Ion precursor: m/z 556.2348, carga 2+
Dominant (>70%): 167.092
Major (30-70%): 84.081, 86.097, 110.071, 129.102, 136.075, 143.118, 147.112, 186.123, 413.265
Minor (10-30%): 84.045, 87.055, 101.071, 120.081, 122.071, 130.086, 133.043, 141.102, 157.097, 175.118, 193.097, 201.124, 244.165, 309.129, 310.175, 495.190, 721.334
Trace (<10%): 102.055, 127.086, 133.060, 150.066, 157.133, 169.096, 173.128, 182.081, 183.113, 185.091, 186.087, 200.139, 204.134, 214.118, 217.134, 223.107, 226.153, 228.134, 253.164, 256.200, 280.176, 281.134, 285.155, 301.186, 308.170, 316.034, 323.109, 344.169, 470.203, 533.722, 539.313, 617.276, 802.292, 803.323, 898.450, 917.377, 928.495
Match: [Carbamidomethyl]-HNADFC[Carbamidomethyl]YK
Est. probability: 70%
Alternatives: H[Carbamidomethyl]NADFC[Carbamidomethyl]YK (confidence 20%)
Fragment ions (top candidate):
167.092,a1
129.102,y1-H2O
136.075,immonium Y
84.081,immonium K-NH3
147.112,y1
110.071,immonium H
120.081,immonium F
130.086,y1-NH3
133.043,immonium C(cam)
309.129,b2
495.190,b4
310.175,y2
87.055,immonium N
917.377,y7
617.276,y4
281.134,a2
470.203,y3
802.292,b6

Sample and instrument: Sample conditions: genotype: wild type; material: liver. Protein digestion was performed with trypsin. Dissociation method: HCD.